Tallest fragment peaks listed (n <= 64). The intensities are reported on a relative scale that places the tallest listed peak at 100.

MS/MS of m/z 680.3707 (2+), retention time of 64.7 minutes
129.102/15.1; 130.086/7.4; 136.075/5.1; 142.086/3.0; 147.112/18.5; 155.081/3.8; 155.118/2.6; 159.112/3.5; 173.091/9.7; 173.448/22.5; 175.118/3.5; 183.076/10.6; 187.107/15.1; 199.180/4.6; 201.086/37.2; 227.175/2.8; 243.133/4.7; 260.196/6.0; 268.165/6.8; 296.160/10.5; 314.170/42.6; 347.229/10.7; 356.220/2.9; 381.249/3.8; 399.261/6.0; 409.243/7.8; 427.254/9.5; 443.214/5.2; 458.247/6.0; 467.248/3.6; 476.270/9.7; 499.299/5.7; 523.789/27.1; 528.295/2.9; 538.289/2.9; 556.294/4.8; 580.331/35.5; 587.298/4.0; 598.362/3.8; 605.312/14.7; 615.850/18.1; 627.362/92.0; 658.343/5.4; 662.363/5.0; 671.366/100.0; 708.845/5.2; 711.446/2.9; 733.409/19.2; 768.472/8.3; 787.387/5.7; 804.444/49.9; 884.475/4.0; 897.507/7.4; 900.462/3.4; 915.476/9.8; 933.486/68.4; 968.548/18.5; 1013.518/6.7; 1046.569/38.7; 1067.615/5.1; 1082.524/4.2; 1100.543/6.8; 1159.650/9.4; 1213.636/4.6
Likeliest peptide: EALLEAKEESLK
Posterior probability: 99%
Calculated mass: 1358.7293 Da
Mass error: -1.8 ppm
Backbone bonds with an ion: 11 of 11
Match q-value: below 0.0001
Precursor neutral mass: 1358.727 Da
Order taken from the database: none
Peak labels: 671.366 [prec-H2O++], 933.486 [y8], 804.444 [y7], 314.170 [b3], 1046.569 [y9], 201.086 [b2], 580.331 [y10++], 523.789 [y9++], 733.409 [y6], 147.112 [y1], 615.850 [y11++], 129.102 [y1-H2O], 605.312 [y5], 347.229 [y3], 183.076 [b2-H2O], 296.160 [b3-H2O], 915.476 [y8-H2O], 476.270 [y4], 173.091 [a2], 427.254 [b4], 1159.650 [y10], 409.243 [b4-H2O], 130.086 [y1-NH3], 1100.543 [b10], 1013.518 [b9], 399.261 [a4], 260.196 [y2], 458.247 [y8-H2O++], 556.294 [b5], 243.133 [int. LE], 1213.636 [b11], 199.180 [int. LL-CO], 587.298 [y5-H2O], 884.475 [b8], 467.248 [y8++], 538.289 [b5-H2O], 356.220 [int. LLE], 227.175 [int. LL]

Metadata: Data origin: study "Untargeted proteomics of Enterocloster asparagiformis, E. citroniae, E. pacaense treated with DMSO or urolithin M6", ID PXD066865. Cleaved with trypsin. Mass spectrometer: Orbitrap Fusion.